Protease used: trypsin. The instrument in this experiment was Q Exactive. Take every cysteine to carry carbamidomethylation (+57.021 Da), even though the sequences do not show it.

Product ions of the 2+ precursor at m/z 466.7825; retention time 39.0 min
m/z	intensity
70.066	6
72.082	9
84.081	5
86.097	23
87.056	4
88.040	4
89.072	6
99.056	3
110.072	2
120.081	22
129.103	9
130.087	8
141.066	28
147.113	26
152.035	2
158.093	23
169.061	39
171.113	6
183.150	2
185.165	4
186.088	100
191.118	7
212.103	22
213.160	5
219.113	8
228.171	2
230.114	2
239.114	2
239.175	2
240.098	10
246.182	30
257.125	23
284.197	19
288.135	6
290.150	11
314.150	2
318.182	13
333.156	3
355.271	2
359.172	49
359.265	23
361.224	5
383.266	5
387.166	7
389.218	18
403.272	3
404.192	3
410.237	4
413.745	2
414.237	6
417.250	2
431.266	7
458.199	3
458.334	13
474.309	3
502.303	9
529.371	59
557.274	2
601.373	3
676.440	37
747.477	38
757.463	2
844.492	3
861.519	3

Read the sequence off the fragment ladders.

The precursor at m/z 466.7825, charge 2+, has a neutral mass of 931.550 Da.

Series: y; read from: C-terminus; start: water plus a proton (19.018):
y1 147.113: +128.095 = K
y2 246.182: +99.069 = V
y3 359.265: +113.083 = L/I
y4 458.334: +99.069 = V
y5 529.371: +71.037 = A
y6 676.440: +147.069 = F
y7 747.477: +71.037 = A
y8 861.519: +114.042 = N
Gap between the last y ion and the whole peptide (MH+): 71.04 = A

Beginning at a proton (1.007), read the b ions from the N-terminus:
b2 186.088: +185.081 = a gap that may be A + N, or G + Q (this step gives no order)
b3 257.125: +71.037 = A
b4 404.192: +147.067 = F

ANAFAVIVK is the matched peptide, and its calculated mass is 931.549 Da. These steps cannot tell L from I.

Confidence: confident, 99%
Ion assignments:
b2: 186.088
y5: 529.371
b2-NH3: 169.061
y7: 747.477
y6: 676.440
y2: 246.182
y1: 147.113
y3: 359.265
b3: 257.125
a2: 158.093
Imm-L/I: 86.097
Imm-F: 120.081
internal AVI: 284.197
internal AFAV: 389.218
y4: 458.334
internal FAV: 318.182
internal AFA: 290.150
b3-NH3: 240.098
y1-H2O: 129.103
Imm-V: 72.082
y1-NH3: 130.087
internal AF: 219.113
y8^2: 431.266
b4-NH3: 387.166
internal AF-CO: 191.118
internal AV: 171.113
internal AVIV: 383.266
Imm-K-NH3: 84.081
internal VI: 213.160
Imm-N: 87.056
internal VI-CO: 185.165
b5-NH3: 458.199
internal NAF: 333.156
b4: 404.192
y8: 861.519
y8-NH3: 844.492
y2-H2O: 228.171
b6-NH3: 557.274
b3-H2O: 239.114